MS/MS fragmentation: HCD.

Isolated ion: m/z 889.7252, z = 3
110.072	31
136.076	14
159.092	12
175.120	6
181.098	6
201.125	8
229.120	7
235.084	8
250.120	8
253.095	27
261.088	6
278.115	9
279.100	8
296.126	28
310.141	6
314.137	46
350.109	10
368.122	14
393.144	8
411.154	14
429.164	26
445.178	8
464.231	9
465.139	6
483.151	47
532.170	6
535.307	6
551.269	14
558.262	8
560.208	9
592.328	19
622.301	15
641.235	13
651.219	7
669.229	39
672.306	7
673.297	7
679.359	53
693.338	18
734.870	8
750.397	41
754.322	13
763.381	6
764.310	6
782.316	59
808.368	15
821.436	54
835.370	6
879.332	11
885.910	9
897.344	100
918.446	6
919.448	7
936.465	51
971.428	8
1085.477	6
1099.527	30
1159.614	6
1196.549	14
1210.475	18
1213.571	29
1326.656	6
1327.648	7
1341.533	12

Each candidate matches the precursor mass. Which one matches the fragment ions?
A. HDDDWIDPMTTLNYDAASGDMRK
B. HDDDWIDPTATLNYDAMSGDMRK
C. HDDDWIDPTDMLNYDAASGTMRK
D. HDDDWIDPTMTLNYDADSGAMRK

C. b and y ion matches: 8 for A, 8 for B, 17 for C and 7 for D.

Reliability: almost certain, 99%
Interpreted peaks:
  110.07 immonium H
  136.08 immonium Y
  159.09 immonium W
  201.13 int(ID-CO)
  229.12 int(ID)
  235.08 b2-H2O
  250.12 int(NY-CO)
  253.10 b2
  278.12 int(NY)
  279.10 int(YD)
  296.13 int(DPT-H2O)
  314.14 int(DPT)
  350.11 b3-H2O
  368.12 b3
  393.14 int(NYD)
  429.16 int(DPTD)
  445.18 int(PTDM)
  465.14 b4-H2O
  483.15 b4
  532.17 int(DDDW)
  535.31 y4
  558.26 int(PTDML)
  592.33 y5
  641.24 a5
  651.22 b5-H2O
  669.23 b5
  672.31 int(PTDMLN)
  679.36 y6
  750.40 y7
  754.32 a6
  764.31 b6-H2O
  782.32 b6
  821.44 y8
  879.33 b7-H2O
  885.91 y16^2
  897.34 b7
  918.45 y9-H2O
  936.47 y9
  1099.53 y10
  1196.55 y11-NH3
  1210.48 b10
  1213.57 y11
  1326.66 y12
  1327.65 y12 M+1